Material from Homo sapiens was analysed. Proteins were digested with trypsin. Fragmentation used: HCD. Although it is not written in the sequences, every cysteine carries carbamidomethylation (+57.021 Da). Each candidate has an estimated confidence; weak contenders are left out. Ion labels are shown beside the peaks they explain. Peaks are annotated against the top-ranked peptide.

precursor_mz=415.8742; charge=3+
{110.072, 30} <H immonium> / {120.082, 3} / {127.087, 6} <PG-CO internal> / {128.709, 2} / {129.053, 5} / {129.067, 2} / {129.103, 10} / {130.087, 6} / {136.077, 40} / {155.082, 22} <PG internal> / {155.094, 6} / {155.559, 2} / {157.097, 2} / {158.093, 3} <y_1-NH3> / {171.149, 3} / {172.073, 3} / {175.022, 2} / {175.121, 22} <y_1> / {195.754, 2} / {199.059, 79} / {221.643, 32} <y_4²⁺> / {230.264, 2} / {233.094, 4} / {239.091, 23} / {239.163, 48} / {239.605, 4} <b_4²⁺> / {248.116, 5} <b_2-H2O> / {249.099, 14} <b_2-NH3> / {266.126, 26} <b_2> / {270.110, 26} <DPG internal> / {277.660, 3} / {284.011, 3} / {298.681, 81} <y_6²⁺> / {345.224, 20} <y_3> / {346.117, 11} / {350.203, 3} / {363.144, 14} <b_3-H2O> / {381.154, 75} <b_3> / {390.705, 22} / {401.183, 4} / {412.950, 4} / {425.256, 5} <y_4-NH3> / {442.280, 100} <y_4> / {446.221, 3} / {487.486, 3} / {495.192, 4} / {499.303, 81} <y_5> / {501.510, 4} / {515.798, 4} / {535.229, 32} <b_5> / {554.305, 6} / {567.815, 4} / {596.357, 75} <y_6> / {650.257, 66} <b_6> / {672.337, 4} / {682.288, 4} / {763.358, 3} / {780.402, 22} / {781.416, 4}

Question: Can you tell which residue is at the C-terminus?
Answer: It is arginine (R).

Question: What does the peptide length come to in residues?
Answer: Residue count: 12.

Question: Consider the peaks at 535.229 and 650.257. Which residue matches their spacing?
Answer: The spacing comes out at 115.028. That corresponds to aspartate (D), residue mass 115.027.

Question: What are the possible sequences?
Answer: HQDPGDPGPGIR
Probability correct: 99%
Also possible: none close

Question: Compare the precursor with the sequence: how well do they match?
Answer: Calc. m/z 415.8705, error +8.8 ppm.

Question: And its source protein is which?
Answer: Nonsense-mediated mRNA decay factor SMG8 (SMG8, Q8ND04), residues 82 to 93.